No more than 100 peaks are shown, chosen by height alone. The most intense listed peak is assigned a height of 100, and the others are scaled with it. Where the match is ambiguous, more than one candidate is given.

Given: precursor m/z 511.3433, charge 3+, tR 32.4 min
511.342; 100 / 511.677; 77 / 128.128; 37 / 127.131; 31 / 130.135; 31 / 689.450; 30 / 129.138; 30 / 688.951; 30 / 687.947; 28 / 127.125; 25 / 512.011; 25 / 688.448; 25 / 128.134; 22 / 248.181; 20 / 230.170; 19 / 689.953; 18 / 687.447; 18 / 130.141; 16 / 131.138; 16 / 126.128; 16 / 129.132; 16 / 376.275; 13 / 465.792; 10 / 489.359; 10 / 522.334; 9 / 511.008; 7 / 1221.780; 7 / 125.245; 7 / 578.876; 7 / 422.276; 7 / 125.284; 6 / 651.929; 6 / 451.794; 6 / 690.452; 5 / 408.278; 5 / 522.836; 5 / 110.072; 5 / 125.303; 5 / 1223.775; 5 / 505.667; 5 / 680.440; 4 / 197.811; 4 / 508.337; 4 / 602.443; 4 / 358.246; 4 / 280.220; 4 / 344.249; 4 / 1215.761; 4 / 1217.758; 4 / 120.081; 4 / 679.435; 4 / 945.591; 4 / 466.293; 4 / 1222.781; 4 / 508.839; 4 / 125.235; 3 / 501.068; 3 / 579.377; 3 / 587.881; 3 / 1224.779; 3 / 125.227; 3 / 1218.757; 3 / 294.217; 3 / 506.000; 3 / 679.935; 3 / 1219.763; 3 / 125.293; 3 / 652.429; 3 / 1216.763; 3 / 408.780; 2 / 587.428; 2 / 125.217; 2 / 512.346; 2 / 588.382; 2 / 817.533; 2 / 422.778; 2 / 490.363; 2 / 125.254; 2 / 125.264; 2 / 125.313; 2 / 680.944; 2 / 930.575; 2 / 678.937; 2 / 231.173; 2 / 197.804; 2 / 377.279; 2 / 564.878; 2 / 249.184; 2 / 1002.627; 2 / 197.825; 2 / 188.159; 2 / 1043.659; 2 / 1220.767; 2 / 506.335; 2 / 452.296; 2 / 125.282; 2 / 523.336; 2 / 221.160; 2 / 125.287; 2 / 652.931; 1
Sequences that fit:
1. (+229.16)-K(+229.16)QQSLLK(+229.16) 99%
Intensity explained: 62%
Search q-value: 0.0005
Protein: 40S ribosomal protein S15 (rps15, A0A8C4ZAR8)
Species: Gadus morhua
Order taken from the database: none
Fragment assignments: 126.128 = tag reporter, 127.125 = tag reporter, 127.131 = tag reporter, 128.128 = tag reporter, 128.134 = tag reporter, 129.132 = tag reporter, 129.138 = tag reporter, 130.135 = tag reporter, 130.141 = tag reporter, 131.138 = tag reporter, 230.170 = cleaved tag, 231.173 = cleaved tag iso1, 294.217 = b1^2, 358.246 = b2^2, 376.275 = y1, 377.279 = y1 iso1, 422.276 = b3^2, 422.778 = b3^2 iso1, 465.792 = b4^2, 466.293 = b4^2 iso1, 489.359 = y2, 490.363 = y2 iso1, 505.667 = p-NH3^3, 506.000 = p-NH3^3 iso1, 506.335 = p-NH3^3 iso2, 511.342 = p^3, 511.677 = p^3 iso1, 512.011 = p^3 iso2, 512.346 = p^3 iso3, 522.334 = b5^2, 522.836 = b5^2 iso1, 523.336 = b5^2 iso2, 578.876 = b6^2, 579.377 = b6^2 iso1, 587.428 = b1, 602.443 = y3, 817.533 = y5, 930.575 = b4, 945.591 = y6, 1043.659 = b5

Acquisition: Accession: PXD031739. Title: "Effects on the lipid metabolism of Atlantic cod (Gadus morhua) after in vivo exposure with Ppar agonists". The sample was taken from Gadus morhua. Conditions of this sample: material: liver. Enzyme used for proteolysis: trypsin. The measurements used Q Exactive as the mass spectrometer and HCD for fragmentation.